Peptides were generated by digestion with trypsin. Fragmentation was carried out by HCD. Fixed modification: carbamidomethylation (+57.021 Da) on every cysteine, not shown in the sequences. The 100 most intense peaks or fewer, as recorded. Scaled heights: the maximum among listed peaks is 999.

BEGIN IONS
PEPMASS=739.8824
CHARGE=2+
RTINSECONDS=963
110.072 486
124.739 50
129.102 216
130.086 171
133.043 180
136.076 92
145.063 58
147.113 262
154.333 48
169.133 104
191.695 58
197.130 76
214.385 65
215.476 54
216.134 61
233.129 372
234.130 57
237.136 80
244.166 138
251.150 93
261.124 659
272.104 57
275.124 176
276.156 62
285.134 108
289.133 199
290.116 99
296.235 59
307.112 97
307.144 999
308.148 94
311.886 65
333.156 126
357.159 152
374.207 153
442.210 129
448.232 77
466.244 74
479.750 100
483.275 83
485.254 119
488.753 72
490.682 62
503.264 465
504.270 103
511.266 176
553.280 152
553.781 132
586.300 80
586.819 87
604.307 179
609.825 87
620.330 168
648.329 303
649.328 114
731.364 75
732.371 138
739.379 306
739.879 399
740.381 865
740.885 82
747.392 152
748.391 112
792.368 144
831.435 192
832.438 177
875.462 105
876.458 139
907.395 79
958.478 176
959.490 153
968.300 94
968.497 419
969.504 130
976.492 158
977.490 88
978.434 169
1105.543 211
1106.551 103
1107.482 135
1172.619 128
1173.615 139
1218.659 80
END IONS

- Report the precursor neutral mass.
  1477.750 Da, calculated as (m/z − 1.00728) × 2.

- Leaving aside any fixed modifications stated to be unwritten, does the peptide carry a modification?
  None to report.

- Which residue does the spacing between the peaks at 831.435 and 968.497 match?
  The peaks are 137.062 apart, matching histidine (H) with residue mass 137.059.

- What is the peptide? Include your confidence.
  - PYIHHVQTPVCK: 99%

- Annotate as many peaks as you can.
  307.144 = y2; 261.124 = b2; 110.072 = imm(H); 503.264 = y4; 968.497 = y8; 739.879 = p^2; 233.129 = a2; 648.329 = b5; 147.113 = y1; 129.102 = y1-H2O; 289.133 = y2-H2O; 831.435 = y7; 133.043 = imm(C(cam)); 604.307 = y5; 832.438 = y7 isotope; 958.478 = b8-H2O; 275.124 = internal HH; 511.266 = b4; 130.086 = y1-NH3; 620.330 = a5; 976.492 = b8; 374.207 = b3; 959.490 = b8-H2O isotope; 357.159 = internal PVC; 553.280 = y9^2; 747.392 = b6; 1173.615 = b10 isotope; 732.371 = y6; 553.781 = y9^2 isotope; 969.504 = y8 isotope; 1172.619 = b10; 485.254 = y4-H2O; 649.328 = b5 isotope; 748.391 = b6 isotope; 875.462 = b7; 169.133 = internal PV-CO; 504.270 = y4 isotope; 479.750 = b8-H2O^2; 290.116 = y2-NH3; 308.148 = y2 isotope; 251.150 = internal IH; 136.076 = imm(Y); 977.490 = b8 isotope; 586.819 = b10^2; 609.825 = y10^2; 586.300 = y5-H2O; 237.136 = internal HV; 197.130 = internal PV; 731.364 = p-NH3^2; 466.244 = internal HVQT; 488.753 = b8^2; 234.130 = a2 isotope

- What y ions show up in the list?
  y1, y2, y4, y5, y6, y7, y8, y9 and y10.